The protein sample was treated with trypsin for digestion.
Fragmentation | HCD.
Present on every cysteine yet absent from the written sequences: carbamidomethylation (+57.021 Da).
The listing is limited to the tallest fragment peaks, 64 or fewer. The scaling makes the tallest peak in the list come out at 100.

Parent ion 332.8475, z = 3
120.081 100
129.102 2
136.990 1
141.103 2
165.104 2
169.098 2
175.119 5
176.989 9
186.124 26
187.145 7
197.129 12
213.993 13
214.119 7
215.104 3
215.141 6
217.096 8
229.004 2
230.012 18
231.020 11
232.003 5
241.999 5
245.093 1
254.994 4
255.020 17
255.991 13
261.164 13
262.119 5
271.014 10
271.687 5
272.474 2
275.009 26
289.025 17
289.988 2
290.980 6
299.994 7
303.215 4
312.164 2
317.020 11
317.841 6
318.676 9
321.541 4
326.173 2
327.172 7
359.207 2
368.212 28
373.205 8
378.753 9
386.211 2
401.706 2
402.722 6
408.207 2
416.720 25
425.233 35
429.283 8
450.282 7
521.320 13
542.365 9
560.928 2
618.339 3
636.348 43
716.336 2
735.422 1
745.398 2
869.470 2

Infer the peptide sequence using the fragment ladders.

The precursor is at m/z 332.8475, its charge is 3+, and its neutral mass is 995.521 Da.

y series, C-terminal end first, starting from the mass of water plus a proton (19.018):
y1 175.119: +156.101 = R
y2 303.215: +128.096 = K
y3 450.282: +147.067 = F
y4 521.320: +71.038 = A
y5 636.348: +115.028 = D
y6 735.422: +99.074 = V
How far from the last y ion to MH+? 261.11 = a gap that may be F + N (this step gives no order)

What the steps support is {261.11}VDAFKR; they leave the rest open.

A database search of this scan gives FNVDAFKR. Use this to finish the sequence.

FN weighs 261.111, for the gap of 261.11.
Calculated mass 995.519 Da; observed 995.521 Da.

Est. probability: 0.99
Annotation:
m/z 120.081: imm. F
m/z 175.119: y1
m/z 186.124: int NV-CO
m/z 214.119: int NV
m/z 215.104: int VD
m/z 245.093: b2-NH3
m/z 261.164: y4++
m/z 262.119: b2
m/z 303.215: y2
m/z 318.676: y5++
m/z 327.172: p-NH3+++
m/z 359.207: y6-H2O++
m/z 368.212: y6++
m/z 416.720: y7-NH3++
m/z 425.233: y7++
m/z 450.282: y3
m/z 521.320: y4
m/z 618.339: y5-H2O
m/z 636.348: y5
m/z 735.422: y6